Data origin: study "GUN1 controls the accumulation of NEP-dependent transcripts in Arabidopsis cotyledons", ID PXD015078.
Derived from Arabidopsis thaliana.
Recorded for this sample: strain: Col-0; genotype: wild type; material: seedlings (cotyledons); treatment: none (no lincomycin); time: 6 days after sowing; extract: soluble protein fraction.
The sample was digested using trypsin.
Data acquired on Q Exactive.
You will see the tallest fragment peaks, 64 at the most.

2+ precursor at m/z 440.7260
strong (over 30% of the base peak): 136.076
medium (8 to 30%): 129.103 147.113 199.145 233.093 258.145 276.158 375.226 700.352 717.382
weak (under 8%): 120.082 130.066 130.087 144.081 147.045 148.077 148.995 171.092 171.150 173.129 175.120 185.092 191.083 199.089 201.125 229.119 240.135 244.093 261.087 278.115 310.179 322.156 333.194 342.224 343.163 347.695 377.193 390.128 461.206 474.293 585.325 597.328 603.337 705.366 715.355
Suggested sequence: YNEVVEK
P(correct): 0.99
Mods: none
Calculated mass: 879.4338 Da
Precursor mass error: +4.1 ppm
Intensity explained: 78%
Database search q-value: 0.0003
What each peak is: y1-H2O = 129.103; y1-NH3 = 130.087; immonium Y = 136.076; y1 = 147.113; int. VV-CO = 171.150; int. VV = 199.145; int. EV-CO = 201.125; int. EV = 229.119; int. NE = 244.093; y2-H2O = 258.145; b2-NH3 = 261.087; y2 = 276.158; b2 = 278.115; int. NEV = 343.163; y3 = 375.226; b3-NH3 = 390.128; y4 = 474.293; y5-H2O = 585.325; y5 = 603.337; y6-NH3 = 700.352; y6 = 717.382